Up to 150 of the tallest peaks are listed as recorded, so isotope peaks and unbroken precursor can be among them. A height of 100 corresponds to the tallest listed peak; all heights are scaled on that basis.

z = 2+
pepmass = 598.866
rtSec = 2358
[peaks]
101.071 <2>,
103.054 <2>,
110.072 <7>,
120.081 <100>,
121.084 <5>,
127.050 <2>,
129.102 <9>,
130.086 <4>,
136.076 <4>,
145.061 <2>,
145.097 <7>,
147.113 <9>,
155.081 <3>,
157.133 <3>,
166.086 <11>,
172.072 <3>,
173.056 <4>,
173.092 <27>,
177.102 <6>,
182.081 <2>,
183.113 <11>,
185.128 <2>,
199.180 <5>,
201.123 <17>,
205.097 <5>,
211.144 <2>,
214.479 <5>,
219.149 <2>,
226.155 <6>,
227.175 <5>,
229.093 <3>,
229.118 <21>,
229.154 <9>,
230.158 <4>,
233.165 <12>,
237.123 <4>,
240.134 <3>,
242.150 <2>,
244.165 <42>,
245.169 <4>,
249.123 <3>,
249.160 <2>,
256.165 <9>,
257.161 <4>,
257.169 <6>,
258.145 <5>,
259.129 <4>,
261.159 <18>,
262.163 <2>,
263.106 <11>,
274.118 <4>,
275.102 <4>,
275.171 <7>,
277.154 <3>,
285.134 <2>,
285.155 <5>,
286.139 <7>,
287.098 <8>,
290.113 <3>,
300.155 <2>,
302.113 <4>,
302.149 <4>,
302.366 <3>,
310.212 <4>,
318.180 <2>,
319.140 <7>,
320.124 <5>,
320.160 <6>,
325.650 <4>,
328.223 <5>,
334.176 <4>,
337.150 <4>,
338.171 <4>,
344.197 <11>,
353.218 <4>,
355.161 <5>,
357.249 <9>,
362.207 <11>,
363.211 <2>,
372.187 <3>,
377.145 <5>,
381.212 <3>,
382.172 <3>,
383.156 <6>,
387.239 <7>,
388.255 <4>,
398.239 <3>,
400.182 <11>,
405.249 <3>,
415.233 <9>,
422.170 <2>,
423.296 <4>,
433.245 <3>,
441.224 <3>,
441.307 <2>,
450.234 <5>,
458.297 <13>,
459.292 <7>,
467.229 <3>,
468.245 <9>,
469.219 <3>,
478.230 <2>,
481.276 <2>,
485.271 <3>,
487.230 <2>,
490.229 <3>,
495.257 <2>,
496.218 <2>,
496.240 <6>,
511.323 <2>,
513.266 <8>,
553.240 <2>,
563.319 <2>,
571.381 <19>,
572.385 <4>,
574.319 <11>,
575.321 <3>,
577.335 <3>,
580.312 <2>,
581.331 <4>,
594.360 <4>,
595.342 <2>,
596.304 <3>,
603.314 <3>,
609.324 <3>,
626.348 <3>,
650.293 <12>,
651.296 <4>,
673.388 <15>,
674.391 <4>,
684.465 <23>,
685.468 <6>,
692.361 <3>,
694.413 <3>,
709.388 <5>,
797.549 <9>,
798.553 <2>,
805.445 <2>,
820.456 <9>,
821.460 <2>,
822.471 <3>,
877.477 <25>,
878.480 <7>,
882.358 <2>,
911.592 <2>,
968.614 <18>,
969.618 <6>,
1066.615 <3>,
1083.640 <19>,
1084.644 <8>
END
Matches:
- IDGNLLITLPK, probability 99%
Modifications: none
Chemical formula: C55H97N13O16
Theoretical neutral mass: 1195.7176 Da
Matched intensity: 35%
Cleavage: one end was not made by the enzyme
Order not fixed by the main ion series: none
Fragment matches: 244.165 y2, 684.465 y6, 229.118 b2, 571.381 y5, 1083.640 y10, 968.614 y9, 201.123 a2, 458.297 y4, 400.182 b4, 129.102 y1-H2O, 797.549 y7, 357.249 y3, 147.113 y1, 513.266 b5, 1084.644 y10 13C, 287.098 DGN internal, 286.139 b3, 969.618 y9 13C, 383.156 b4-NH3, 226.155 y2-H2O, 496.240 b5-NH3, 685.468 y6 13C, 258.145 a3, 328.223 LIT internal, 285.155 GNL internal, 310.212 LIT-H2O internal, 130.086 y1-NH3, 245.169 y2 13C, 572.385 y5 13C, 372.187 a4, 382.172 b4-H2O, 485.271 a5, 822.471 b8-H2O, 609.324 b6-NH3, 398.239 GNLL internal, 1066.615 y10-NH3, 626.348 b6, 798.553 y7 13C, 911.592 y8, 495.257 b5-H2O, 441.307 LLIT internal

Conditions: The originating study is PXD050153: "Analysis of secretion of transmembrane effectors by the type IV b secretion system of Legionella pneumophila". Sample organism: Legionella pneumophila. Digestion protease: trypsin. The peptide ions were fragmented by HCD; the mass spectrometer was Q Exactive.